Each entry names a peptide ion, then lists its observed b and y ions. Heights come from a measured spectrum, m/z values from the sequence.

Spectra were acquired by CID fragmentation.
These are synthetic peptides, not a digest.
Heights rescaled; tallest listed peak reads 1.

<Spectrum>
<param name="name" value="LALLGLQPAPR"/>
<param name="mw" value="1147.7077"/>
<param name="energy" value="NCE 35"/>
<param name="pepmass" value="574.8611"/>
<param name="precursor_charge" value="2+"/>
<mzs>440.262 709.461 738.426 482.801 568.320 877.551 298.213 468.318 411.297 681.404 851.510 272.172 581.402 426.259 185.128 964.594 518.319 806.513 343.209 974.603 175.119 369.716 341.206 1035.631 284.664</mzs>
<intensities>1.00 0.65 0.58 0.39 0.25 0.19 0.18 0.16 0.16 0.15 0.15 0.14 0.06 0.04 0.03 0.03 0.03 0.02 0.02 0.01 0.01 0.01 0.01 0.01 0.01</intensities>
<ann>"y4" "b7" "y7" "y9(2+)" "y5" "b9" "b3" "b5" "b4" "y6" "y8" "y2" "b6" "y8(2+)" "b2" "y9" "y10(2+)" "b8" "y3" "b10" "y1" "y7(2+)" "y6(2+)" "y10" "y5(2+)"</ann>
</Spectrum>

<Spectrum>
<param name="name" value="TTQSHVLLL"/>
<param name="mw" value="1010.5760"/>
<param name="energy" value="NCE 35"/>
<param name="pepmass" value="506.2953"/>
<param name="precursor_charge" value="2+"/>
<mzs>440.748 767.405 880.489 245.186 809.488 384.206 654.321 418.193 555.252 457.338 203.103 358.270 681.429 405.248 455.771 594.397 327.664 331.161 341.218 910.536 278.130</mzs>
<intensities>1.00 0.84 0.67 0.44 0.17 0.10 0.10 0.10 0.07 0.06 0.06 0.06 0.06 0.04 0.03 0.02 0.01 0.01 0.01 0.01 0.01</intensities>
<ann>"b8(2+)" "b7" "b8" "y2" "y7" "b7(2+)" "b6" "b4" "b5" "y4" "b2" "y3" "y6" "y7(2+)" "y8(2+)" "y5" "b6(2+)" "b3" "y6(2+)" "y8" "b5(2+)"</ann>
</Spectrum>

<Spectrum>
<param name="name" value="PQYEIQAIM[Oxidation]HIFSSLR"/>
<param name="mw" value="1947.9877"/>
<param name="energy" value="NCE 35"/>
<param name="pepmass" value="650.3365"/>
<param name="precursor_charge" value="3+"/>
<mzs>631.309 862.445 560.303 830.404 614.295 609.336 780.914 503.761 716.392 859.478 595.821 722.420 226.119 926.475 831.403 1006.514 518.225 670.837 389.182 943.488 462.267 430.243 759.367 744.371 375.235 1090.524 887.945 1190.635 288.203 1119.598 1318.694 305.171 1227.583 188.121</mzs>
<intensities>1.00 0.81 0.72 0.21 0.16 0.16 0.13 0.11 0.10 0.08 0.08 0.08 0.08 0.08 0.06 0.06 0.06 0.06 0.04 0.04 0.04 0.03 0.03 0.03 0.02 0.02 0.01 0.01 0.01 0.01 0.01 0.01 0.01 0.01</intensities>
<ann>"b5" "y14(2+)" "y9(2+)" "b7" "b10(2+)" "y5" "y13(2+)" "y8(2+)" "y12(2+)" "y7" "y10(2+)" "y6" "b2" "y15(2+)" "b14(2+)" "y8" "b4" "b11(2+)" "b3" "b8" "y4" "y7(2+)" "b6" "b12(2+)" "y3" "b9" "b15(2+)" "y10" "y2" "y9" "y11" "y5(2+)" "b10" "y3(2+)"</ann>
</Spectrum>